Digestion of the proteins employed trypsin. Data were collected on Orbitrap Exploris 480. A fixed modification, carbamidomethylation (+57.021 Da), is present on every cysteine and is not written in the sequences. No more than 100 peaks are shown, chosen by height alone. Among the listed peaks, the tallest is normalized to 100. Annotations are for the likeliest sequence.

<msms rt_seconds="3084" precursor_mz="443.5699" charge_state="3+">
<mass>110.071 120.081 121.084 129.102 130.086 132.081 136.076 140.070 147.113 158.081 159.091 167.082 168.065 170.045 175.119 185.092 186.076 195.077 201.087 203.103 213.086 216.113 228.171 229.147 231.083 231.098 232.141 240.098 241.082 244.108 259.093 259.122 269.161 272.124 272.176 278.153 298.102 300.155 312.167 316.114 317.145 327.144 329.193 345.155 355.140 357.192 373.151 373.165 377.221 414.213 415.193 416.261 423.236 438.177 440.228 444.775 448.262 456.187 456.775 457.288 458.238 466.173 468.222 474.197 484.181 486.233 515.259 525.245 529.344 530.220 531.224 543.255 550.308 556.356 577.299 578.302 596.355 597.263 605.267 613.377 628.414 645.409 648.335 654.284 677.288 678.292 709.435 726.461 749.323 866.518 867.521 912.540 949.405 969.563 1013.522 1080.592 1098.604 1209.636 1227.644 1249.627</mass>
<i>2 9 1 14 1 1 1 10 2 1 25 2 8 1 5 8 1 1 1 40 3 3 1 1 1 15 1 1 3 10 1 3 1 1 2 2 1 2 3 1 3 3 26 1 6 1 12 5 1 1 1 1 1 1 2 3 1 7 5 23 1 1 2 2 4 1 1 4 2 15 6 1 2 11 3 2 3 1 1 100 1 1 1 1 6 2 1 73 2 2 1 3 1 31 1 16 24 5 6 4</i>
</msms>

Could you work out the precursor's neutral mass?
With 1.00728 as the proton mass, (m/z − 1.00728) × 3 = 1327.688 Da.

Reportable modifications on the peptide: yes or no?
None.

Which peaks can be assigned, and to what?
175.119 is y1, 232.141 is y2, 329.193 is y3, 457.288 is y4, 229.147 is y4²⁺, 556.356 is y5, 613.377 is y6, 726.461 is y7, 912.540 is y8, 456.775 is y8²⁺, 969.563 is y9, 1098.604 is y10, 1227.644 is y11, 231.098 is b2, 312.167 is y3-NH3, 596.355 is y6-NH3, 709.435 is y7-NH3, 448.262 is y8-NH3²⁺, 1080.592 is y10-H2O, 1209.636 is y11-H2O, 213.086 is b2-H2O, 203.103 is a2, 216.113 is internal-GW-CO, 228.171 is internal-VK, 241.082 is internal-EE-H2O, 244.108 is internal-GW, 259.093 is internal-EE, 298.102 is internal-EEG-H2O, 316.114 is internal-EEG, 355.140 is internal-EGW-H2O, 357.192 is internal-GWL, 373.151 is internal-EGW, 414.213 is internal-GWLG, 486.233 is internal-EGWL, 159.091 is immonium W

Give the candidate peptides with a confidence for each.
TEEGWLGVKPGR (confidence 0.99)

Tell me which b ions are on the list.
b2.

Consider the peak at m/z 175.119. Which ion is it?
m/z 175.119 is y1: the last residue (R), charge 1+.

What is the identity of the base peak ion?
The signal at m/z 613.377 is annotated y6: the last 6 residues (GVKPGR), charge 1+.